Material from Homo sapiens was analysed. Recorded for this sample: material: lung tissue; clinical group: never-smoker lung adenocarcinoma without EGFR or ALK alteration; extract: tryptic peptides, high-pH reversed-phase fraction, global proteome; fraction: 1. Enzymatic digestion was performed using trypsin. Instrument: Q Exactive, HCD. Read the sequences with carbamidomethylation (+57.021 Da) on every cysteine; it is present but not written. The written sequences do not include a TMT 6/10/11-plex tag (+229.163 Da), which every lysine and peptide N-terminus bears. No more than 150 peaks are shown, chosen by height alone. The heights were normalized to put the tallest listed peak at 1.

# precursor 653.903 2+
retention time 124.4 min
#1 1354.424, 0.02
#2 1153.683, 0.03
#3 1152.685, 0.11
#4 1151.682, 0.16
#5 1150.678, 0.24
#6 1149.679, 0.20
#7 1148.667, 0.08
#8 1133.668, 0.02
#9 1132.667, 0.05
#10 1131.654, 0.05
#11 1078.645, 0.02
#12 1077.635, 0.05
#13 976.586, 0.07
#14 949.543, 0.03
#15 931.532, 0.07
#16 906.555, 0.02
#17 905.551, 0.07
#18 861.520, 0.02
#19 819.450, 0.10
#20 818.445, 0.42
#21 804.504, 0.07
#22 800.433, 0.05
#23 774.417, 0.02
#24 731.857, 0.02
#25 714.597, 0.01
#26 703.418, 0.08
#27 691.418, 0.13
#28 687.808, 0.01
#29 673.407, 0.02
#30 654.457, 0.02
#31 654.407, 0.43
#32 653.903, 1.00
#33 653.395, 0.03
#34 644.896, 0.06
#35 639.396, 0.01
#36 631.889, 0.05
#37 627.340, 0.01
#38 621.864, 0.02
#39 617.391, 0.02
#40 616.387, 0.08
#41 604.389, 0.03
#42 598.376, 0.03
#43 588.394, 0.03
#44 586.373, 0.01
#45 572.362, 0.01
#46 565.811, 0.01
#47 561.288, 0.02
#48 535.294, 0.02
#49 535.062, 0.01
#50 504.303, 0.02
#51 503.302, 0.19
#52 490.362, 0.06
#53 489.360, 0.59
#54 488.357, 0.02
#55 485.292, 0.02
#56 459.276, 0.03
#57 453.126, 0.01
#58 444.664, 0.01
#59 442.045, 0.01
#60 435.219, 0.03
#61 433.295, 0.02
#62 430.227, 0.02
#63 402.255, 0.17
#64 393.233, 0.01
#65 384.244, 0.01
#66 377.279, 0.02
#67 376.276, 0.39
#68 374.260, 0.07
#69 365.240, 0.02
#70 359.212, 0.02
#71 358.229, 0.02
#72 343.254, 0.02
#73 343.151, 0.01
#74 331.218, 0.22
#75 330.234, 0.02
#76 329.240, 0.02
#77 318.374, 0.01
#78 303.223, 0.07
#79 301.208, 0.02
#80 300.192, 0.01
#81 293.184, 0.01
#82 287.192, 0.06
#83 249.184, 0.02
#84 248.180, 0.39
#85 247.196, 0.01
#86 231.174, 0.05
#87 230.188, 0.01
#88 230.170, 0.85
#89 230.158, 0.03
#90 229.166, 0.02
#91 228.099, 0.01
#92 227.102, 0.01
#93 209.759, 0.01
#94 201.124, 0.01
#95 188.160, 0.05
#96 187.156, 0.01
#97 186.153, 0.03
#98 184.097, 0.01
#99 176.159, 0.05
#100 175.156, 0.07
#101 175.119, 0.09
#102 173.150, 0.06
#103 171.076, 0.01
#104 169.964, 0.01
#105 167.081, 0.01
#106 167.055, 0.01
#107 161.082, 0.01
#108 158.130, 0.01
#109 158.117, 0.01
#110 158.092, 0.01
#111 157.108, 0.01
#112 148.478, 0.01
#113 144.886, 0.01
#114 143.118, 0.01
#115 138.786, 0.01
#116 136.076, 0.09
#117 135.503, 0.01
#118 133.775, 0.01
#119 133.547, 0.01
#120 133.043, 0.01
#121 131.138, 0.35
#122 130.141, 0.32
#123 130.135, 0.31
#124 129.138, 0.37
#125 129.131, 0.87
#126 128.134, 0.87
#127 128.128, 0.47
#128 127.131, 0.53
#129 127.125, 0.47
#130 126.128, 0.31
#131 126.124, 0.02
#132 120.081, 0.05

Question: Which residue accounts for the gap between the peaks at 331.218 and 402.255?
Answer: The step is 71.037; alanine (A) has residue mass 71.037 and matches it.

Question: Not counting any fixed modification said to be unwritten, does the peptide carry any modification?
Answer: No, none.

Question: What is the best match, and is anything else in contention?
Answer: TATLSDIK
Est. probability: 0.99
Other candidates: none

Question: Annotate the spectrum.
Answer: prec^2 653.903 | reporter ion 129.131 | reporter ion 128.134 | cleaved tag 230.170 | y2 489.360 | reporter ion 127.131 | reporter ion 128.128 | reporter ion 127.125 | prec^2 iso1 654.407 | b6 818.445 | y1 376.276 | reporter ion 129.138 | reporter ion 131.138 | reporter ion 130.141 | reporter ion 130.135 | reporter ion 126.128 | b1 331.218 | b3 503.302 | b2 402.255 | y4 691.418 | b6 iso1 819.450 | b5 703.418 | b4 616.387 | y7 976.586 | a1 303.223 | a2 374.260 | y5 804.504 | y6 905.551 | b7 931.532 | prec-H2O^2 644.896 | y2 iso1 490.362 | cleaved tag iso1 231.174 | b6-H2O 800.433 | y3 604.389 | b4-H2O 598.376 | a4 588.394 | b3-H2O 485.292 | b4 iso1 617.391 | y6 iso1 906.555 | y4-H2O 673.407 | reporter ion 126.124 | b3 iso1 504.303 | y1 iso1 377.279 | y3-H2O 586.373 | int. LS 201.124 | b2-H2O 384.244